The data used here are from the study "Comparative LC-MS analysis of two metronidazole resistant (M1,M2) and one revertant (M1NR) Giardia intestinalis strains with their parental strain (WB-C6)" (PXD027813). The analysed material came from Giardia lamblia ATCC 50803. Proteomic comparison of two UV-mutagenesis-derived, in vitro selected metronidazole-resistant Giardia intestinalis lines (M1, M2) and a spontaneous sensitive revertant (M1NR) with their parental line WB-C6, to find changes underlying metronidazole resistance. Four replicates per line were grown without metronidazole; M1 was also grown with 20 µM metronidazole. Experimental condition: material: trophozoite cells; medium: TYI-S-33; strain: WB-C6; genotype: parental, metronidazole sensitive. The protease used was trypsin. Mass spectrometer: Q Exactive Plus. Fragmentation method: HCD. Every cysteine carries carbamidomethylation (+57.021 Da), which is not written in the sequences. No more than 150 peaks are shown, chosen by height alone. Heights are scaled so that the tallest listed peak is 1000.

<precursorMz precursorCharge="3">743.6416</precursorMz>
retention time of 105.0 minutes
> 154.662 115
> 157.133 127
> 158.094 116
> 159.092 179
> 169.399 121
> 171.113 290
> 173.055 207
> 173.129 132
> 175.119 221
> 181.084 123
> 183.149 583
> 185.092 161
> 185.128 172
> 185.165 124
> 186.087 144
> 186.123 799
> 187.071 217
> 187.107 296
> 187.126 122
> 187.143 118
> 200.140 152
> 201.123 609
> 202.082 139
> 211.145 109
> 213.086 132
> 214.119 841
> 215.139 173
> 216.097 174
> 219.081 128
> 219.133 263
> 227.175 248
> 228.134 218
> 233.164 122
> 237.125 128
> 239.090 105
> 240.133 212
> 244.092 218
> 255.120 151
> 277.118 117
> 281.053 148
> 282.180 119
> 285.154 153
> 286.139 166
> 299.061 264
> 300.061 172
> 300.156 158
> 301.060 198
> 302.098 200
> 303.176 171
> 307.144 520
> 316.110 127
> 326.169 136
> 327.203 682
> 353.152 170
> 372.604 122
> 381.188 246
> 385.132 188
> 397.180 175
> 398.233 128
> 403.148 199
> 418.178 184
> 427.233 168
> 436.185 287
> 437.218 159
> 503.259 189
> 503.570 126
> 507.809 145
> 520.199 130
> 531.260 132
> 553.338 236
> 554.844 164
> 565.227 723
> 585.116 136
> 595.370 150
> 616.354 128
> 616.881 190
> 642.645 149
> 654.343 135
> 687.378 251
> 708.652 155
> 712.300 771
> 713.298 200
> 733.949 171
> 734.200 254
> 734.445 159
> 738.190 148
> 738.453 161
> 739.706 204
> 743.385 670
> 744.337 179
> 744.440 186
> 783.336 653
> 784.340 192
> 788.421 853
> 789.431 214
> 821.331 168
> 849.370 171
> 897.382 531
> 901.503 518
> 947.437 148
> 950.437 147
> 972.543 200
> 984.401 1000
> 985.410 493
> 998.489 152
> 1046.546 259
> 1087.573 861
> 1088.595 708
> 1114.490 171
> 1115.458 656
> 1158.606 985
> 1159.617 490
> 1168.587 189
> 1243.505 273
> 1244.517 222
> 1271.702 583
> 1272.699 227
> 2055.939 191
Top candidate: DGETYSSVFGAMSNAFEECK (prob. 0.99)
Modifications: only the fixed ones | Elemental formula: C94H137N23O36S2 | Calculated mass: 2227.9038 Da | Intensity explained: 25% | Bonds covered: 12 of 19 | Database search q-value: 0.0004
Assignments: 984.401 -> y8; 712.300 -> y5; 565.227 -> y4; 1115.458 -> y9; 783.336 -> y6; 897.382 -> y7; 307.144 -> y2; 985.410 -> y8 M+1; 436.185 -> y3; 1243.505 -> y11; 1244.517 -> y11 M+1; 173.055 -> b2; 713.298 -> y5 M+1; 302.098 -> b3; 403.148 -> b4; 784.340 -> y6 M+1; 385.132 -> b4-H2O; 418.178 -> y3-H2O; 1114.490 -> b11; 821.331 -> b8-H2O